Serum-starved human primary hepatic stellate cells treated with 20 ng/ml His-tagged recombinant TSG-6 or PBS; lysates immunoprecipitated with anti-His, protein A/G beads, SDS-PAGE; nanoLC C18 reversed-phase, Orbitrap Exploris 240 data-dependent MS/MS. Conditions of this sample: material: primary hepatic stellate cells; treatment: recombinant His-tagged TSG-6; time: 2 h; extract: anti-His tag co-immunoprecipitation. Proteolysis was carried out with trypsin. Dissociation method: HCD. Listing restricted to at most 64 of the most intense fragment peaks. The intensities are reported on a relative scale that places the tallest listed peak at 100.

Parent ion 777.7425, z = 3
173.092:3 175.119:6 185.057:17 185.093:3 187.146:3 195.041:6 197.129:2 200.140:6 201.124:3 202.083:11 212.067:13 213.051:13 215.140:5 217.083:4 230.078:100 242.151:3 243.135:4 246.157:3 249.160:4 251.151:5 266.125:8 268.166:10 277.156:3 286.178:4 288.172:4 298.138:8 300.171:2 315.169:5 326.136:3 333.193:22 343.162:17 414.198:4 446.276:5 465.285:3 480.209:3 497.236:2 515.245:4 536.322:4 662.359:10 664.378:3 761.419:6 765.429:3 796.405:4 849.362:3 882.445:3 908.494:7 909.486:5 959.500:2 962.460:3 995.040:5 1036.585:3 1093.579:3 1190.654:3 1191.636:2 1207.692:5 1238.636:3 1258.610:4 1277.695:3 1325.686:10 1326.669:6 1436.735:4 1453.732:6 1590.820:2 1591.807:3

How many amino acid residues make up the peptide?
It has 20 residues.

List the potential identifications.
DNIATLLHQSSDKFVSELWK, 99%

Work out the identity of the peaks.
b2 230.078, y2 333.193, b3 343.162, b2-17 213.051, b2-18 212.067, a2 202.083, y5 662.359, y11 1325.686, int(IAT-18) 268.166, int(HQ) 266.125, y7 908.494, y6 761.419, y12 1453.732, y3 446.276, int(TL) 215.140, int(LH) 251.151, a3 315.169, y17^2 995.040, b4 414.198, int(SE) 217.083, b5 515.245, int(EL) 243.135, int(IAT) 286.178, int(TL-28) 187.146, b3-17 326.136, y8 1036.585, int(TLLH) 465.285, int(AT) 173.092, y10 1238.636, b10 1093.579, y13 1590.820, b5-18 497.236, y16^2 959.500, int(TL-18) 197.129, int(LW) 300.171

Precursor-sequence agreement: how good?
Theory gives m/z 777.7375; the error is then +6.4 ppm.

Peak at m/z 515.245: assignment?
The peak at m/z 515.245 comes from b5, that is, the first 5 residues (DNIAT), charge 1+.